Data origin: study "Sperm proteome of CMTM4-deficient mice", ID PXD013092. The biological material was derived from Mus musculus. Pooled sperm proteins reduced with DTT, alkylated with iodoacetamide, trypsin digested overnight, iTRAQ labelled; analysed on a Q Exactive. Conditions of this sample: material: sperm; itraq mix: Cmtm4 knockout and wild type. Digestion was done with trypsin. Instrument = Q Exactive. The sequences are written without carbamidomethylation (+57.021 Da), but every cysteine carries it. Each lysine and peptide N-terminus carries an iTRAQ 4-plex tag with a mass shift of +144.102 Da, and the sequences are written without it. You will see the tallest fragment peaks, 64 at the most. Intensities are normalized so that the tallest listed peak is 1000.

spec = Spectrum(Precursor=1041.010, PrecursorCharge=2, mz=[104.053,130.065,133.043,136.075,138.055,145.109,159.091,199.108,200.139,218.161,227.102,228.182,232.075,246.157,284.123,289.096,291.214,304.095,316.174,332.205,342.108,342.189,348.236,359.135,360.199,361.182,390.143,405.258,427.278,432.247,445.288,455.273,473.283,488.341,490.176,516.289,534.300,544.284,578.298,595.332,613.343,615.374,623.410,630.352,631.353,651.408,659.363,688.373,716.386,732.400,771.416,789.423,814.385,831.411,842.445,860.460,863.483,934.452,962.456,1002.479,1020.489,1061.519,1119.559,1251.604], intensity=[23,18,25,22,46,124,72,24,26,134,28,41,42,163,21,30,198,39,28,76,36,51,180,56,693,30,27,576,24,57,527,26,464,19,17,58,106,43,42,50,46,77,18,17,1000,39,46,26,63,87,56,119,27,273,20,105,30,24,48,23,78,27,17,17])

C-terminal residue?
Lysine, symbol K.

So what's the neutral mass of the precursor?
2080.005 Da, calculated as (m/z − 1.00728) × 2.

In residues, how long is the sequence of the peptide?
Length: 17 residues.

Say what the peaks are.
291.214 [y1] | 348.236 [y2] | 405.258 [y3] | 534.300 [y4] | 631.353 [y5] | 732.400 [y6] | 789.423 [y7] | 860.460 [y8] | 1020.489 [y9] | 1119.559 [y10] | 246.157 [b1] | 360.199 [b2] | 473.283 [b3] | 659.363 [b4] | 716.386 [b5] | 831.411 [b6] | 962.456 [b7] | 1061.519 [b8] | 516.289 [y4-H2O] | 613.343 [y5-H2O] | 771.416 [y7-H2O] | 842.445 [y8-H2O] | 1002.479 [y9-H2O] | 342.189 [b2-H2O] | 455.273 [b3-H2O] | 814.385 [b6-NH3] | 218.161 [a1] | 332.205 [a2] | 445.288 [a3] | 934.452 [a7] | 199.108 [internal TP] | 227.102 [internal PE] | 232.075 [internal CA] | 284.123 [internal PEG] | 289.096 [internal CAG] | 304.095 [internal GDM] | 359.135 [internal WGD] | 390.143 [internal CAGT] | 490.176 [internal WGDM] | 104.053 [Imm-M] | 133.043 [Imm-C(cam)] | 159.091 [Imm-W] | 145.109 [cleaved tag]

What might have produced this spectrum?
TNIWGDMVCAGTPEGGK
Match probability: 99%
Other contenders: none close

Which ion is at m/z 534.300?
At m/z 534.300: y4, corresponding to the last 4 residues (EGGK), charge 1+.

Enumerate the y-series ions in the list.
y1, y2, y3, y4, y5, y6, y7, y8, y9 and y10.